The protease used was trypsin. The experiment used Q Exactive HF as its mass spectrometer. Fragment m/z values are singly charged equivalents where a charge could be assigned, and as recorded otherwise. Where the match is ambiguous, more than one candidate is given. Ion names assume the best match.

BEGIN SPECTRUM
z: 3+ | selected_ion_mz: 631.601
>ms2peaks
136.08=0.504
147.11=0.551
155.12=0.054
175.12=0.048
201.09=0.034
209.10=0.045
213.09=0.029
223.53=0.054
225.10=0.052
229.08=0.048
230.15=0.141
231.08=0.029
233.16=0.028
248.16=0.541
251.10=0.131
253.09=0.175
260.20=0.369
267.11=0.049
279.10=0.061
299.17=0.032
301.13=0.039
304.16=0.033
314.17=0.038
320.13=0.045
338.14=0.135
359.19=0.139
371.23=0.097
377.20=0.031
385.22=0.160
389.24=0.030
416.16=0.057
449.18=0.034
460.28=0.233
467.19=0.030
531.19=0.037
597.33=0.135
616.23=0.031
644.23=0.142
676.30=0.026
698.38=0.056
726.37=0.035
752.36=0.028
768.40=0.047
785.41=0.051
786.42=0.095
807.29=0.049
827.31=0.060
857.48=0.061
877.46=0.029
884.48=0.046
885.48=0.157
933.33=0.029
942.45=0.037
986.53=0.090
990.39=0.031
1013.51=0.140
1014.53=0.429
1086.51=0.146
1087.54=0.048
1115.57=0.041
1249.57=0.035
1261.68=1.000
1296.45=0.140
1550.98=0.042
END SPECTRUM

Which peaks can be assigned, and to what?
147.11: y1 +K, 260.20: y2 +I, 389.24: y3 +E, 460.28: y4 +A, 597.33: y5 +H, 299.17: y5²⁺, 726.37: y6 +E, 942.45: y8 +SE, 1086.51: y10 +GS, 1249.57: y11 +Y, 229.08: b2 +(+42.01)-AD, 644.23: b5 +YDH, 807.29: b6 +Y, 1296.45: b11, 371.23: y3-H2O, 933.33: b8-H2O, 201.09: a2, 314.17: AEI internal, 338.14: EHA internal, 416.16: YDH internal, 467.19: EEHA internal, 531.19: DYDH internal, 136.08: imm. Y

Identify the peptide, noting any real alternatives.
(+42.01)-ADYDHYGSSEEHAEIK 0.99

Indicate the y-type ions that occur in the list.
y1, y2, y3, y4, y5, y6, y8, y10 and y11.

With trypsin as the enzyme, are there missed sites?
No missed sites.

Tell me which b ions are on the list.
b2, b5, b6 and b11.